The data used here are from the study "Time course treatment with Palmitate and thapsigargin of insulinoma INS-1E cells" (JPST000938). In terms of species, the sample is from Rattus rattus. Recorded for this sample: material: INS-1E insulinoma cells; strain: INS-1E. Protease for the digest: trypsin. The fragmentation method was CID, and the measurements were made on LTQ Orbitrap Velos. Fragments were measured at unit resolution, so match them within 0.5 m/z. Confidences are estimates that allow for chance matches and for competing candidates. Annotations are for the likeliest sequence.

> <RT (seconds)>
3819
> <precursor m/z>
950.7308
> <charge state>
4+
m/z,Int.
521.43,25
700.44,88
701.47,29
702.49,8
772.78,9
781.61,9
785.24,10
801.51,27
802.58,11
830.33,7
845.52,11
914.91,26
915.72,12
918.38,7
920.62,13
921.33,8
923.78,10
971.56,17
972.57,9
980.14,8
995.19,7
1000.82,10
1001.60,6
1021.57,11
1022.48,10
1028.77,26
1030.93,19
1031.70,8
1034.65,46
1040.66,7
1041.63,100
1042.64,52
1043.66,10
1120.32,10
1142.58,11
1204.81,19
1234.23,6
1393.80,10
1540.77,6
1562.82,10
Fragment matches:
521.43 → b8²⁺
700.44 → y6
701.47 → y6 13C
781.61 → b14²⁺
801.51 → y7
802.58 → y7 13C
845.52 → b6
971.56 → y9
972.57 → y9 13C
1041.63 → b8
1042.64 → b8 13C
1120.32 → y22²⁺
1393.80 → b12
Proposed sequence: (itraq8)-GAM(ox)PPAPVPPGTPAPPGPAAM(diox)MPDGTLGLTPPTTER
Estimated confidence: doubtful, 15%
Close rivals: (itraq8)-GAM(ox)PPAPVPPGTPAPPGPAAMM(diox)PDGTLGLTPPTTER [doubtful, 10%]
Measured neutral mass: 3798.894 Da